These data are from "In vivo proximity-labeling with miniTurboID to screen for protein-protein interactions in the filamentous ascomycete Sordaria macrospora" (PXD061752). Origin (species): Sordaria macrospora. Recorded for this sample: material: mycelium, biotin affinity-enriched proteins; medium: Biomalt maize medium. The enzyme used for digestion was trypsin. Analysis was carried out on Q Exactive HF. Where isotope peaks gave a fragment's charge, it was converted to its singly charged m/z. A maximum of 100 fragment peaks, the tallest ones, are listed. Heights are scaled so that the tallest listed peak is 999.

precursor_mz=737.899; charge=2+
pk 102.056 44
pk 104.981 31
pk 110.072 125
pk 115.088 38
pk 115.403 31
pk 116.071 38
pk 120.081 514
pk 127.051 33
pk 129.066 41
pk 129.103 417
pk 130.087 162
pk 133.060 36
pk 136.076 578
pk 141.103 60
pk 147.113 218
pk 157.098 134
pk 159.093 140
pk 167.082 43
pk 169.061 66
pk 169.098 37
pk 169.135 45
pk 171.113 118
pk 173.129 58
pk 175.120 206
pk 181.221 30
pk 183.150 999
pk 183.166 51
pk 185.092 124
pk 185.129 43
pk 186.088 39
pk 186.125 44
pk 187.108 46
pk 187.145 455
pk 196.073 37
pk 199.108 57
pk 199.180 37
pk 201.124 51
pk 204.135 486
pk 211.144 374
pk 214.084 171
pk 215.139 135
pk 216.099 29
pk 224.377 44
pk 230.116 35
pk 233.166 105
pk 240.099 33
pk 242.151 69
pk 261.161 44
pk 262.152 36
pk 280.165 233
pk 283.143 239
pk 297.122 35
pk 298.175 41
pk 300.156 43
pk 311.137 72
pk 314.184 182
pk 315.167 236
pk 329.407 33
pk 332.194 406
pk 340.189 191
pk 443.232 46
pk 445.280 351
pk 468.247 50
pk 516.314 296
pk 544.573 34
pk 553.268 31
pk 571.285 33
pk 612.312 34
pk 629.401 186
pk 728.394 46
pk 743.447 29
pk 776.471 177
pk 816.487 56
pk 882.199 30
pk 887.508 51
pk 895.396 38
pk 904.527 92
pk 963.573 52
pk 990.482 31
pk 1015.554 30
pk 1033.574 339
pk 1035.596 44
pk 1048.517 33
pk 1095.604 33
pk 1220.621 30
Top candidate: GSSPIEQFLALQGK (0.99)
Chemical formula: C66H107N17O21; Calculated monoisotopic mass: 1473.7827 Da; Source protein: AP-2 complex subunit alpha (SMACR_09495, A0A8S8ZK12); Measured neutral mass: 1473.783 Da; Residues the ladder does not order: G1-I5
Annotation: 120.081 [imm F], 204.135 [y2], 129.103 [y1-H2O], 332.194 [y3], 445.280 [y4], 1033.574 [y9], 516.314 [y5], 315.167 [y3-NH3], 280.165 [int SPI-H2O], 147.113 [y1], 340.189 [int PIE], 629.401 [y6], 314.184 [y3-H2O], 776.471 [y7], 214.084 [b3-H2O], 130.087 [y1-NH3], 904.527 [y8], 311.137 [b4-H2O], 887.508 [y8-NH3], 468.247 [int PIEQ], 187.108 [y2-NH3], 102.056 [imm E], 186.125 [y2-H2O], 298.175 [int SPI], 127.051 [b2-H2O], 553.268 [b6-H2O], 1015.554 [y9-H2O]